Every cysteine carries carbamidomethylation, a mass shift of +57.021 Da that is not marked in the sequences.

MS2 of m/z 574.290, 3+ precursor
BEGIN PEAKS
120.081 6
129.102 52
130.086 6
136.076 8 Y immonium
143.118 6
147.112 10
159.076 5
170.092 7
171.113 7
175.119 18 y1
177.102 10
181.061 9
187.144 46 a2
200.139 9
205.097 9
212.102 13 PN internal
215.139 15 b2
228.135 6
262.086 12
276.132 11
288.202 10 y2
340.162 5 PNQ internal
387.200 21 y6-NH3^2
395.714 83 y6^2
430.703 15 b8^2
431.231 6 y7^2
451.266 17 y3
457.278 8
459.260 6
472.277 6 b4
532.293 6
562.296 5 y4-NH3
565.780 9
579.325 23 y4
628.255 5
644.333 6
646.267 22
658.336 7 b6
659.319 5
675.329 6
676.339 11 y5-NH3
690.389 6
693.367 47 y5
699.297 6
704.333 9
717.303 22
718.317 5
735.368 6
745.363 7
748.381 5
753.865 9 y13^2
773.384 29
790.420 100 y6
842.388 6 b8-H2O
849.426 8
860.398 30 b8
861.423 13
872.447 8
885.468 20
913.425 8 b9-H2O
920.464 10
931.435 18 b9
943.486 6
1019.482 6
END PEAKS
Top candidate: TLKEGESDAPNQYLR (confident, 99%)
Modifications: none
Bond coverage: 10 of 14
Observed mass: 1719.848 Da
Residues the ladder does not order: T1-L2, K3-E4, G5-E6, S7-D8

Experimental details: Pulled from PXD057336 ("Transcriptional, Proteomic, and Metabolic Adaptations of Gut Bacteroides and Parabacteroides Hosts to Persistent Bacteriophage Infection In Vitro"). The digest was prepared with trypsin. Peptides were fragmented with HCD and the spectra were recorded on Orbitrap Exploris 480.